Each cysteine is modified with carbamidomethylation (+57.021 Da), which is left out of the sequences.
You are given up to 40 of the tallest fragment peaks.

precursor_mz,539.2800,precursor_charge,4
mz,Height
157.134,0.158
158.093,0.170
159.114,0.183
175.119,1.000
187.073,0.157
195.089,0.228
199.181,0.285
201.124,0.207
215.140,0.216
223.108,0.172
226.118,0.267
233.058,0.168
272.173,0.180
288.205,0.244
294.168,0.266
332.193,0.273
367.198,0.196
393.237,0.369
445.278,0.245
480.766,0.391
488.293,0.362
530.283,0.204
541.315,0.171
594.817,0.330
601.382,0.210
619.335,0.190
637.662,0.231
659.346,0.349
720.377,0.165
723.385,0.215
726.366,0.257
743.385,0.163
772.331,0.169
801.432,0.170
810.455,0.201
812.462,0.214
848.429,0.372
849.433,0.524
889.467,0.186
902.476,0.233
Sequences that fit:
- DKGHDGVKELDSLNSDRLR (confidence 90%)
PTMs: none
Formula: C88H148N30O33
Calculated monoisotopic mass: 2153.0825 Da
Intensity explained: 36%
Bonds covered: 8 of 18
Stretches of unproven order: D1-K2, G3-D5, G6-V7, L10-D11, S12-R17
Annotation:
y1-NH3	158.093
y1	175.119
b2-H2O	226.118
y2	288.205
y8++	480.766
y4-H2O	541.315
y10++	594.817
y17+++	637.662
y11++	659.346
y12++	723.385
y6-NH3	743.385
y14++	801.432

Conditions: The analysed material came from Homo sapiens. Conditions of this sample: material: colon mucosa biopsy (sigmoid); clinical group: ulcerative colitis (non-inflamed tissue); method: nanoLC C18, Q Exactive Plus, positive DDA, label-free. Cleavage enzyme: trypsin. The data were collected using HCD fragmentation.